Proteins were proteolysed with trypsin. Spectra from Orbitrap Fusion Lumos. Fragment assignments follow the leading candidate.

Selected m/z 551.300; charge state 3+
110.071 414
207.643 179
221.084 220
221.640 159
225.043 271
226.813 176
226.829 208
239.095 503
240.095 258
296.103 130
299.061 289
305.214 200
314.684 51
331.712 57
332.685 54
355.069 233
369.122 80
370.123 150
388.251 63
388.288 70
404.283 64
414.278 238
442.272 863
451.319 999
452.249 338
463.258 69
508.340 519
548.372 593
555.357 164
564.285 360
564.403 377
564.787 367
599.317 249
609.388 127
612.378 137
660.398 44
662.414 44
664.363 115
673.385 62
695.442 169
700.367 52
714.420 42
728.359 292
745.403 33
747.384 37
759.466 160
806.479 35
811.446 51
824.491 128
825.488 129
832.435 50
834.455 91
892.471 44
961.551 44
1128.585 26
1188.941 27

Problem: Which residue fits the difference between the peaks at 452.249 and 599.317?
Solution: Delta = 147.068; match: phenylalanine (F) (residue mass 147.068).

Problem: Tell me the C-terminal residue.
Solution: Lysine, K.

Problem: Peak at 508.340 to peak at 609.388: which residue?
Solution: With a residue mass of 101.048, threonine (T) matches the gap of 101.048.

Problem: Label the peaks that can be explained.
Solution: 451.319 (y1) | 508.340 (y2) | 452.249 (b1) | 728.359 (b3) | 599.317 (b2) | 305.214 (tag ion) | 609.388 (y3) | 664.363 (b3-64) | 700.367 (a3) | 811.446 (y5) | 892.471 (b5-64)

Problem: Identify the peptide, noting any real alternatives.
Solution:
#1 [TMTpro]-M[Oxidation]FELDSTGK[TMTpro], 0.95

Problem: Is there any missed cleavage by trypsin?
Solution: Missed sites: 0.

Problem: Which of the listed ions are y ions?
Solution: y1, y2, y3 and y5.

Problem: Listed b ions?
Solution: b1, b2 and b3.

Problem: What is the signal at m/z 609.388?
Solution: Peak at m/z 609.388, assigned y3: the last 3 residues (TGK), charge 1+.